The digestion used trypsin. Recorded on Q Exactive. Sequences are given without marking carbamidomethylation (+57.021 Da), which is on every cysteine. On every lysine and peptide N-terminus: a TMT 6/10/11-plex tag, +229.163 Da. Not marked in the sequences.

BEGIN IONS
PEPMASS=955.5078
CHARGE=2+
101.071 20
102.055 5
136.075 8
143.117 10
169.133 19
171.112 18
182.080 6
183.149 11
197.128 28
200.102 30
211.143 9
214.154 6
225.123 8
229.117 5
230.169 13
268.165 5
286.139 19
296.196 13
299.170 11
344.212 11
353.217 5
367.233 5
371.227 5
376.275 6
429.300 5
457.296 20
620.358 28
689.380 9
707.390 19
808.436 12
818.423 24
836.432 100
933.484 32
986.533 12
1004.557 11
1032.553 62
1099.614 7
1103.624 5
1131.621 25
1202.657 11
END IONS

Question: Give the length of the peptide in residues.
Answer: Residues: 15.

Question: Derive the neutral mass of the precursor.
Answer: 1909.001 Da, obtained as 2 × (m/z − 1.00728).

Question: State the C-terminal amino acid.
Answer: Tyrosine, written Y.

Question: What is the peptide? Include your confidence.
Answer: NLYSEPVVAQIDGLY
Certainty: 0.99
Other possibilities: none

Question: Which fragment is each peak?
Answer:
101.071  imm Q
102.055  imm E
136.075  imm Y
143.117  int(VA-CO)
169.133  int(PV-CO)
171.112  int(VA)
182.080  y_1
197.128  int(PV)
200.102  int(AQ)
229.117  int(ID)
230.169  whole tag
286.139  int(IDG)
296.196  int(PVV)
299.170  int(VAQ)
344.212  b_1
367.233  int(PVVA)
429.300  a_2
457.296  b_2
620.358  b_3
689.380  b_4-H2O
707.390  b_4
808.436  a_5
818.423  b_5-H2O
836.432  b_5
933.484  b_6
1004.557  a_7
1032.553  b_7
1103.624  a_8
1131.621  b_8
1202.657  b_9

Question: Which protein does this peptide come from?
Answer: Tudor domain-containing protein (NEMVEDRAFT_v1g246510, A7SP53), residues 73 to 87.

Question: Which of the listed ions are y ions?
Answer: y1.

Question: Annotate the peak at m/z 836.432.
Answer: Peak at m/z 836.432, assigned b_5: the first 5 residues (NLYSE), charge 1+.

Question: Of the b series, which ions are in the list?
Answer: b1, b2, b3, b4, b5, b6, b7, b8 and b9.